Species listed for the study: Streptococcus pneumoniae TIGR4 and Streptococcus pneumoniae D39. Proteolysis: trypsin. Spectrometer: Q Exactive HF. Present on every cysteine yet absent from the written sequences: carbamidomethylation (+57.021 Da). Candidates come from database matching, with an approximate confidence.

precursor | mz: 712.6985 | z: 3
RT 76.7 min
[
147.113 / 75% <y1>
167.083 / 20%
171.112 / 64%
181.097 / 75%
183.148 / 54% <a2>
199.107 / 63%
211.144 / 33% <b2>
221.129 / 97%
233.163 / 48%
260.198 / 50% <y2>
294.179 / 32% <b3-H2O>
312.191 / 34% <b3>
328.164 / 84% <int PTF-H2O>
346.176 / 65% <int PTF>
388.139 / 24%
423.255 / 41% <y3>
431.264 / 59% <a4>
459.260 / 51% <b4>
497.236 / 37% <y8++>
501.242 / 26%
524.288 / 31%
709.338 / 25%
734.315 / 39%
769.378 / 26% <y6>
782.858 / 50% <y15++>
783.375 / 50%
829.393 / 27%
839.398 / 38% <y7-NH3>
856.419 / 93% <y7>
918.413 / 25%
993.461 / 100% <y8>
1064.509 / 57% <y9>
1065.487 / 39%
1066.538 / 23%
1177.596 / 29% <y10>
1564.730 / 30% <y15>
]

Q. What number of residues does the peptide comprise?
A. Its length is 20 residues.

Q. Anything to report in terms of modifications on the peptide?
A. Modifications to report: none.

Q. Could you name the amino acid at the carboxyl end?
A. Lysine, written K.

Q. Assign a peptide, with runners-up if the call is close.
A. LPTFLGGSADLAHSNMTYIK
Assignment confidence: near certain